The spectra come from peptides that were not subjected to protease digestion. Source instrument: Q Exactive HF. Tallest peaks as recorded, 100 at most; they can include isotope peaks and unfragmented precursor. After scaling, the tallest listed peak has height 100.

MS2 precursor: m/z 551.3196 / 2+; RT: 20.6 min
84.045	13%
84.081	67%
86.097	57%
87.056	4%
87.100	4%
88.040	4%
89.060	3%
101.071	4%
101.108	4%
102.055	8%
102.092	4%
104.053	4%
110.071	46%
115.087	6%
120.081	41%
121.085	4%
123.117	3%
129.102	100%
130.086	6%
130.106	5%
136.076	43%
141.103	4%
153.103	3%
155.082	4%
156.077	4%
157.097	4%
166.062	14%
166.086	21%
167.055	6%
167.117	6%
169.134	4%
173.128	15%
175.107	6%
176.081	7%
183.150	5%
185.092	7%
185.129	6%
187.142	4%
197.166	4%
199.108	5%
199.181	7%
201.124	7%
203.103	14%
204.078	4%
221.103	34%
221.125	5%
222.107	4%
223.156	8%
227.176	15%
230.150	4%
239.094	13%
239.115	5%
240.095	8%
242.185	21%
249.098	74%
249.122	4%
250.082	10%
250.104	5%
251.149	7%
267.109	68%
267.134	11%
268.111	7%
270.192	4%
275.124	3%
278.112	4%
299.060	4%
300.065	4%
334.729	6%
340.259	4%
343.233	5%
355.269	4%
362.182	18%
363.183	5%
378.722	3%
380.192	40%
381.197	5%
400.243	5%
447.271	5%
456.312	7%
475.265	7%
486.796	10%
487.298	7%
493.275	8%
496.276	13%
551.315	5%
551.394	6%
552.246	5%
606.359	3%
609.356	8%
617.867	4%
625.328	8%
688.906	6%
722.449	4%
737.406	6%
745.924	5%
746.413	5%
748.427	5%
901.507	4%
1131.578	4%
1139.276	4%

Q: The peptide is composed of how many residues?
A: Number of residues: 9.

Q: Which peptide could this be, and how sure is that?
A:
  EHLILKTTF - very high, 99%

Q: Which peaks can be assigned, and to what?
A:
  249.098 b2-H2O
  267.109 b2
  84.081 immonium K-NH3
  86.097 immonium L/I
  110.071 immonium H
  120.081 immonium F
  380.192 b3
  166.086 y1
  362.182 b3-H2O
  84.045 immonium E-H2O
  496.276 y4
  267.134 y2
  486.796 y8 2+
  102.055 a1
  493.275 b4
  609.356 y5
  475.265 b4-H2O
  268.111 b2 M+1
  487.298 y8 2+ M+1
  381.197 b3 M+1
  250.104 b2-H2O M+1
  239.115 a2
  363.183 b3-H2O M+1
  343.233 internal LKT
  551.315 precursor 2+
  355.269 internal ILK
  87.100 immonium L/I M+1
  340.259 internal LIL
  249.122 y2-H2O
  121.085 immonium F M+1
  722.449 y6
  101.108 immonium K
  606.359 b5

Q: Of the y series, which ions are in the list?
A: y1, y2, y4, y5, y6 and y8.

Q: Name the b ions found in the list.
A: b2, b3, b4 and b5.

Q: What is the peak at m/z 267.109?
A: The peak at m/z 267.109 comes from b2, that is, the first 2 residues (EH), charge 1+.

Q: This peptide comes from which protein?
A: Protein transport protein Sec31A (SEC31A, O94979), residues 1115 to 1123.